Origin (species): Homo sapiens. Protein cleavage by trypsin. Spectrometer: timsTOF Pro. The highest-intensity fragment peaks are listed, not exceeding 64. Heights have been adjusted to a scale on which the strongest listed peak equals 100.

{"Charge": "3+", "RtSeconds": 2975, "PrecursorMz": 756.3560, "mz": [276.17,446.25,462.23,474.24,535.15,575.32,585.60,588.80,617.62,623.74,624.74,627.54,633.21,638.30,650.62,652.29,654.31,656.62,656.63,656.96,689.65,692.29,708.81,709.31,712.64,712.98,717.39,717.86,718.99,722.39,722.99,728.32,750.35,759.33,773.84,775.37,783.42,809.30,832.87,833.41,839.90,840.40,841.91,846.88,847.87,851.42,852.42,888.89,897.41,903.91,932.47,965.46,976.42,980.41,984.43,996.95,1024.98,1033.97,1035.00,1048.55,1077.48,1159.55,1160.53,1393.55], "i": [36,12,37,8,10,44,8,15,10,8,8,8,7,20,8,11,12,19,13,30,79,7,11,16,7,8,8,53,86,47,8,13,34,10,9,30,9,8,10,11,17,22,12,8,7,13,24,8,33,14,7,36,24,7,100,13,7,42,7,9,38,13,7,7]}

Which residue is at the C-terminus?
Arginine, symbol R.

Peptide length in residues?
Peptide length = 19 residues.

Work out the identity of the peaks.
276.17 is y2 +TR | 462.23 is y4 +GE | 575.32 is y5 +I | 722.39 is y6 +F | 851.42 is y7 +E | 965.46 is y8 +N | 1159.55 is y10 +GH | 717.86 is y12++ +KF | 775.37 is y13++ +D | 839.90 is y14++ +E | 897.41 is y15++ +D | 984.43 is y16++ +C(+71.04) | 656.62 is y16+++ | 1033.97 is y17++ +V | 689.65 is y17+++ | 1077.48 is y18++ +S | 474.24 is b4 | 708.81 is b12++ | 833.41 is y7-H2O | 888.89 is y15-NH3++ | 446.25 is a4 | 750.35 is parent-H2O+++ | 656.96 is y16+++ 13C | 709.31 is b12++ 13C | 840.40 is y14++ 13C

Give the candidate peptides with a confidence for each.
ISVC(+71.04)DEDKFGHNEFIGETR
Assignment confidence: 0.99
Next best: nothing close